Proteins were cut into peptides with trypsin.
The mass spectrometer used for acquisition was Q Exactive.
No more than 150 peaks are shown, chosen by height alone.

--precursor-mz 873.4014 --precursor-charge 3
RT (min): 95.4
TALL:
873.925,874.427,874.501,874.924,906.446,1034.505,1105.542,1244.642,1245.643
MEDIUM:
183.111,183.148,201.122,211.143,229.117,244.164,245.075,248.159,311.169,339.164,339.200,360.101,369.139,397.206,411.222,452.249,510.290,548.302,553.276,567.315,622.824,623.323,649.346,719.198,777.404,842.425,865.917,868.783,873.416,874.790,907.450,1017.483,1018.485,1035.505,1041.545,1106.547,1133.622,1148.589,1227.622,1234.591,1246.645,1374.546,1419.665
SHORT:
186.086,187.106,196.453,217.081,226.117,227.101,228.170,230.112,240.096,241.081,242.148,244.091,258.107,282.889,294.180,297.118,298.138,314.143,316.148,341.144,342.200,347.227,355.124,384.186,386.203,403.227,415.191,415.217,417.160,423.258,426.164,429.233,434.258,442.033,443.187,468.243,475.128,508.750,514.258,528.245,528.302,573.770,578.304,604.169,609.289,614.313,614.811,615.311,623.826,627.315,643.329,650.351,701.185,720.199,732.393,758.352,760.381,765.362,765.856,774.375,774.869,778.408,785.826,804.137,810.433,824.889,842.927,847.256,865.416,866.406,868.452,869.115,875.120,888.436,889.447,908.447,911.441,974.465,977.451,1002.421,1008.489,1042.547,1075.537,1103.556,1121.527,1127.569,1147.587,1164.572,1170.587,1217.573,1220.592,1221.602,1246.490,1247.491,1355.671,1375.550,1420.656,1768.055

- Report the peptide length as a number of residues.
  23 residues long.

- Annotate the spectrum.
  y2 at 248.159 | y3 at 347.227 | y4 at 434.258 | y5 at 548.302 | y6 at 649.346 | y7 at 777.404 | y8 at 906.446 | y9 at 1034.505 | y10 at 1147.587 | y11 at 1244.642 | y11²⁺ at 622.824 | y15²⁺ at 866.406 | b2 at 229.117 | b3 at 342.200 | b4 at 429.233 | b5 at 528.302 | b6 at 643.329 | b7 at 758.352 | b9 at 1002.421 | b11 at 1246.490 | b12 at 1374.546 | y7-NH3 at 760.381 | y8-H2O at 888.436 | y9-NH3 at 1017.483 | y9-H2O²⁺ at 508.750 | y11-NH3 at 1227.622 | y11-NH3²⁺ at 614.313 | y12-NH3 at 1355.671 | b4-H2O at 411.222 | b5-H2O at 510.290 | a2 at 201.122 | int(DLS-H2O) at 298.138 | int(DLS) at 316.148 | int(QPL) at 339.200 | int(DQP) at 341.144 | int(DDE) at 360.101 | int(DLSV) at 415.217 | int(SVDD) at 417.160 | int(PLQE) at 468.243 | int(DDED) at 475.128 | y11-NH3²⁺ isotope at 614.811 | y11²⁺ isotope at 623.323 | y11²⁺ 2nd isotope at 623.826 | y6 isotope at 650.351 | y7 isotope at 778.408 | y8-H2O isotope at 889.447 | y8 isotope at 907.450 | y8 2nd isotope at 908.447 | y9-NH3 isotope at 1018.485 | y9 isotope at 1035.505 | y10 isotope at 1148.589 | y11 isotope at 1245.643 | y11 2nd isotope at 1246.645 | b11 isotope at 1247.491 | b12 isotope at 1375.550

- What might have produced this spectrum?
  LDLSVDDEDEDQPLQEQTNSVTK
Conf.: 99%
Other candidates: nothing close

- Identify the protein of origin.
  Myosin tail domain-containing protein (LOC115593208, A0A671VLB5), residues 1072 to 1094.